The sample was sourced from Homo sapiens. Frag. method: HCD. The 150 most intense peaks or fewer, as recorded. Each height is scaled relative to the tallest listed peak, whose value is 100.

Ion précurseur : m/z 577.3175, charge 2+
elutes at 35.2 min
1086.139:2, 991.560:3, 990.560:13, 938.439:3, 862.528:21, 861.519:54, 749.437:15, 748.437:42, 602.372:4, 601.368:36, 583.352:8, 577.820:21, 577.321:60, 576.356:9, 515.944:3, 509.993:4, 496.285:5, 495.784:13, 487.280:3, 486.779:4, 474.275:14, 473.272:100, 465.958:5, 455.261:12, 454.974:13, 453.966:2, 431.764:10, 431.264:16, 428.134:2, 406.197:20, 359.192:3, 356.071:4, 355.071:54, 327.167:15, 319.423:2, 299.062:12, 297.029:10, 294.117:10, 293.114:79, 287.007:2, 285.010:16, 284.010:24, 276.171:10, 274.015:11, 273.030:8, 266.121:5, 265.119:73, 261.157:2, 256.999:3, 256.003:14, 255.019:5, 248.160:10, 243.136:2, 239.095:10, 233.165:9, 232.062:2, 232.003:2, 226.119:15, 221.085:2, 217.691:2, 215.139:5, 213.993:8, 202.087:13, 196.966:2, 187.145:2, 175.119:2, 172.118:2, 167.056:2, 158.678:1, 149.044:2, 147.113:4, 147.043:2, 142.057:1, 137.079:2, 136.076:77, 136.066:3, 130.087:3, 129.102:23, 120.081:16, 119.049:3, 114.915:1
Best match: YELFKPQTK - 99%
Monoisotopic mass: 1152.6179 Da; Matched intensity: 67%; Bonds covered: 7 of 8; Taxon: Homo sapiens
Matched peaks:
y1: 147.11
y2: 248.16
y4: 473.27
y5: 601.37
y6: 748.44
y7: 861.52
y7(2+): 431.26
y8: 990.56
y8(2+): 495.78
b2: 293.11
b3: 406.20
y1-H2O: 129.10
y1-NH3: 130.09
y3-NH3: 359.19
y4-H2O: 455.26
y5-H2O: 583.35
y8-H2O(2+): 486.78
a2: 265.12
int(EL-CO): 215.14
int(PQ): 226.12
int(EL): 243.14
int(FK): 276.17
int(PQT): 327.17
immonium F: 120.08
immonium Y: 136.08
immonium Y+i: 137.08
a2+i: 266.12
b2+i: 294.12
y7(2+)+i: 431.76
y4+i: 474.28
y8-H2O(2+)+i: 487.28
y8(2+)+i: 496.29
y5+i: 602.37
y6+i: 749.44
y7+i: 862.53
y8+i: 991.56